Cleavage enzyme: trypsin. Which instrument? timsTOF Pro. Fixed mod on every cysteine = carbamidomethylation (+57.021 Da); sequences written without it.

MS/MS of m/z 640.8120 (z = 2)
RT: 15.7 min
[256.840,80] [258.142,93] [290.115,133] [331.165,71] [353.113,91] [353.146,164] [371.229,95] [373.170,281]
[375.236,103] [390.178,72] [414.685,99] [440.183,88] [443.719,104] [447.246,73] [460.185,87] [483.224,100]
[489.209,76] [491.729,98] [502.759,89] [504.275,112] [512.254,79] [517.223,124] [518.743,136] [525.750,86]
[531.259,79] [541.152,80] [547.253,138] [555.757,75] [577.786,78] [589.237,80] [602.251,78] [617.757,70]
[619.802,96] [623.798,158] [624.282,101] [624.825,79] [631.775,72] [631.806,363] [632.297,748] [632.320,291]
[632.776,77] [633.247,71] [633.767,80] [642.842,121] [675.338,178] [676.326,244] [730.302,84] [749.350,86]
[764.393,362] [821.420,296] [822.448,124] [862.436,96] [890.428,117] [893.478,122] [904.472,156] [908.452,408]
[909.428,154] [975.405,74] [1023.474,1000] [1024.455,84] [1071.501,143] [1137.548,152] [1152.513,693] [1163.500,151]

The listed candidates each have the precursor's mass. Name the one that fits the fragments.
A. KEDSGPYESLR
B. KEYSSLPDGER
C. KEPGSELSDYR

Candidate A: KEDSGPYESLR.

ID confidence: high, 99%
Interpreted peaks:
- 375.236: y3
- 504.275: y4
- 764.393: y6
- 821.420: y7
- 908.452: y8
- 1023.474: y9
- 1152.513: y10
- 258.142: b2
- 373.170: b3
- 517.223: b5
- 890.428: y8-H2O
- 975.405: b9-H2O
- 631.806: precursor-H2O 2+
- 632.297: precursor-NH3 2+